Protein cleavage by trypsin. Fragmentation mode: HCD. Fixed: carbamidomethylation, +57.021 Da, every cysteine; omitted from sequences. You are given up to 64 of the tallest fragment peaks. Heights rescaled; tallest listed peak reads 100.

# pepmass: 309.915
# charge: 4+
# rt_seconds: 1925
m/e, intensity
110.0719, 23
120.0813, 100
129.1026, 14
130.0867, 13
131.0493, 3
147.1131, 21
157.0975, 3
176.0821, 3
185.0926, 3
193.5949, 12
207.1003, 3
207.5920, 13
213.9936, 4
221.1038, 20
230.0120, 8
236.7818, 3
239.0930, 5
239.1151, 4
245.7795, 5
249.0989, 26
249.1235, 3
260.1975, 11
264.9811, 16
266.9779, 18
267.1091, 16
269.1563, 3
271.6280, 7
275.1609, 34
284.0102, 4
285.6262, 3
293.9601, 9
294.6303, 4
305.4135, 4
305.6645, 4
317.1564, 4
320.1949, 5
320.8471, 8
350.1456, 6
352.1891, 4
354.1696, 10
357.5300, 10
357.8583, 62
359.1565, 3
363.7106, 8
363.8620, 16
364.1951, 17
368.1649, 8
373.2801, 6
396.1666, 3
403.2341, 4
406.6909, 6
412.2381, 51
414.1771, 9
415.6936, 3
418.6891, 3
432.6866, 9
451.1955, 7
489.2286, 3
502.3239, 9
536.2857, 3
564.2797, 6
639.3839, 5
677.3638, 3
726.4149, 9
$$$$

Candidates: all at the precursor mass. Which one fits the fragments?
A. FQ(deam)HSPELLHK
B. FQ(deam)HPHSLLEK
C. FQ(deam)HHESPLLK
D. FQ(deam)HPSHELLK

Option D. For the b and y ions, the match counts are 9 for A, 12 for B, 11 for C and 18 for D.

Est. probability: 99%
What each peak is: y1 = 147.11; y2 = 260.20; y3 = 373.28; y4 = 502.32; y5 = 639.38; y5 2+ = 320.19; y6 = 726.41; y6 2+ = 363.71; y7 2+ = 412.24; y7 3+ = 275.16; y8 3+ = 320.85; y9 3+ = 363.86; b3 = 414.18; b3 2+ = 207.59; b6 2+ = 368.16; b6 3+ = 245.78; b7 2+ = 432.69; b8 2+ = 489.23; y1-H2O = 129.10; y1-NH3 = 130.09; y7-H2O 2+ = 403.23; y9-H2O 2+ = 536.29; b3-H2O = 396.17; b6-H2O 2+ = 359.16; a2 = 249.12; p-H2O 4+ = 305.41; int(PS-CO) = 157.10; int(PS) = 185.09; int(Q(deam)H-CO) = 239.12; int(Q(deam)H) = 267.11; int(Q(deam)HPS) = 451.20; int(PSHEL) = 564.28; int(PSHELL) = 677.36; immonium H = 110.07; immonium F = 120.08; p-H2O 4+ 13C = 305.66; y9 3+ 13C = 364.20